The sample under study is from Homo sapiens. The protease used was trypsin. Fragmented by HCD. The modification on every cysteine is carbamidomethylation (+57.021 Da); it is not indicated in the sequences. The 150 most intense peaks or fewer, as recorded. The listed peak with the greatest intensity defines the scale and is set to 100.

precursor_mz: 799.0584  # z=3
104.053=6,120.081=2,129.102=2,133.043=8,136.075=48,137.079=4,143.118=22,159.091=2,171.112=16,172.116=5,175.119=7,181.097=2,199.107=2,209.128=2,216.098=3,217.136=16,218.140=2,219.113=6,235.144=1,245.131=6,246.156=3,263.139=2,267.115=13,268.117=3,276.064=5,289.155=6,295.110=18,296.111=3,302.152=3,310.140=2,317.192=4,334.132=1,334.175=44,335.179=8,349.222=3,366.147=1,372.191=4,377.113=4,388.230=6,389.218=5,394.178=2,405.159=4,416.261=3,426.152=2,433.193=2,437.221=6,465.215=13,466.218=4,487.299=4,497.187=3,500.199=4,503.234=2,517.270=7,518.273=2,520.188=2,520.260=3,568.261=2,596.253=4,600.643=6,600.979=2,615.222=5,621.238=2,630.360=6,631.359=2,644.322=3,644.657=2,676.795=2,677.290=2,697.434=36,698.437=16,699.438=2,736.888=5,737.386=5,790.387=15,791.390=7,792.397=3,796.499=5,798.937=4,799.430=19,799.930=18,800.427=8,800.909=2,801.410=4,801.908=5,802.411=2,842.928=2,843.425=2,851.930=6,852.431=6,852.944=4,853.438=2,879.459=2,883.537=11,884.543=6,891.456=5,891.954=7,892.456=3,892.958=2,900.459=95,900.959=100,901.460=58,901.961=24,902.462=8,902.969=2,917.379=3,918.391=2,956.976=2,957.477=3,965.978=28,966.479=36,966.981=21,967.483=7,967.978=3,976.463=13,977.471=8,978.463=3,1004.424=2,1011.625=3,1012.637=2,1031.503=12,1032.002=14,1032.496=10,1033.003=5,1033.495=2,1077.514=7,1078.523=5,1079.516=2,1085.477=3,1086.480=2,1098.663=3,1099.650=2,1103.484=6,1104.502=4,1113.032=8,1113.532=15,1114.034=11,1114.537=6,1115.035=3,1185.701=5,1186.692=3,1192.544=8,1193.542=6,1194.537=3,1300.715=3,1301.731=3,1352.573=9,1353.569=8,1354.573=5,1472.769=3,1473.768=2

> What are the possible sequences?
  AVYMMPTEGDDSSKSVPLALQR [99%]

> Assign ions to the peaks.
ion	m/z
y1	175.12
y3	416.26
y4	487.30
y6	697.43
y6^2	349.22
y7	796.50
y8	883.54
y9	1011.63
y10	1098.66
y11	1185.70
y12	1300.72
y14	1472.77
y14^2	736.89
y15^2	801.41
y16^2	851.93
y17^2	900.46
y18^2	965.98
y19^2	1031.50
y20^2	1113.03
b2	171.11
b3	334.18
b4	465.22
b5	596.25
y16-H2O^2	842.93
y16-NH3^2	843.43
y17-H2O^2	891.46
y17-NH3^2	891.95
y18-H2O^2	956.98
y18-NH3^2	957.48
y20-NH3^2	1104.50
a2	143.12
a4	437.22
a5	568.26
internal-PT-H2O	181.10
internal-PT	199.11
internal-VY-CO	235.14
internal-VY	263.14
internal-YM-CO	267.12
internal-YM	295.11
internal-VYM	394.18
internal-YMM	426.15
internal-PTEGD	500.20
internal-PTEGDD	615.22
immonium M	104.05
immonium Y	136.08
immonium Y M+1	137.08
b2 M+1	172.12
internal-YM-CO M+1	268.12
internal-YM M+1	296.11
b3 M+1	335.18
b4 M+1	466.22
y6 M+1	698.44
y6 M+2	699.44
y14^2 M+1	737.39
y15^2 M+1	801.91
y15^2 M+2	802.41
y16^2 M+1	852.43
y8 M+1	884.54
y17-NH3^2 M+1	892.46
y17-NH3^2 M+2	892.96
y17^2 M+1	900.96
y17^2 M+2	901.46
y17^2 M+3	901.96
y18^2 M+1	966.48
y18^2 M+2	966.98
y18^2 M+3	967.48
y9 M+1	1012.64
y19^2 M+1	1032.00
y19^2 M+2	1032.50
y19^2 M+3	1033.00
y20^2 M+1	1113.53
y20^2 M+2	1114.03
y20^2 M+3	1114.54
y14 M+1	1473.77
Likely interfering peptide: MLCDTWCIEAAAR [z=2] - b2 245.13, y2 246.16, y3 317.19, y4 388.23, b3 405.16, y5 517.27, b4 520.19, b5 621.24, y6 630.36, y7 790.39, y8 976.46, y9 1077.51, y10 1192.54, y11 1352.57